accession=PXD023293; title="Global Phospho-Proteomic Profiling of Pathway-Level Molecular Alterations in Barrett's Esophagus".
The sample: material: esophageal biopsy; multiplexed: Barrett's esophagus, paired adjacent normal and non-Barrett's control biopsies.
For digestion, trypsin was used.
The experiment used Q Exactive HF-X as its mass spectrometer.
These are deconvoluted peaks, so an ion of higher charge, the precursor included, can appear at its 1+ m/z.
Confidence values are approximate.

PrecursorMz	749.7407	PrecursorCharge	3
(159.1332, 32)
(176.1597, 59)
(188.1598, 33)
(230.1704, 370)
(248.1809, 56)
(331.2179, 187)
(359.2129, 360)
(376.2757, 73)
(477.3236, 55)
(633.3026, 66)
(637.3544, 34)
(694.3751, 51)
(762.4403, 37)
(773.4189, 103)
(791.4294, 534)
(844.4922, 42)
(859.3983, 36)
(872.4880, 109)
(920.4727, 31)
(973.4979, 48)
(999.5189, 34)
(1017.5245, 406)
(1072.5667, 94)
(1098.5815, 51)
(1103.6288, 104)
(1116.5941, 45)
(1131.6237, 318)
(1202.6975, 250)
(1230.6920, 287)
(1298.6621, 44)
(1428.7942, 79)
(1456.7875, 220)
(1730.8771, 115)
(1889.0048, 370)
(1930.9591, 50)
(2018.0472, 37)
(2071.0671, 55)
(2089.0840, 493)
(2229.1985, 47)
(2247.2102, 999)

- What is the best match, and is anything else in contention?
  1. [TMT6plex]-EPGC[Carbamidomethyl]TK[TMT6plex]VPEPGC[Carbamidomethyl]TK[TMT6plex]: high

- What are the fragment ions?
  precursor (2247.2102); y5 (791.4294); y7 (1017.5245); whole tag (230.1704); y13 (1889.0048); b1 (359.2129); b6 (1131.6237); b7 (1230.6920); a7 (1202.6975); b9 (1456.7875); a1 (331.2179); internal-PGC[Carbamidomethyl]TK[TMT6plex]V (872.4880); a6 (1103.6288); y5-H2O (773.4189); a9 (1428.7942); y1 (376.2757); y2 (477.3236); y8-H2O (1098.5815); y4 (694.3751); y8 (1116.5941); y3 (637.3544); y7-H2O (999.5189); y6 (920.4727)

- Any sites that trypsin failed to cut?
  No cut occurred after K6, so the count is 1.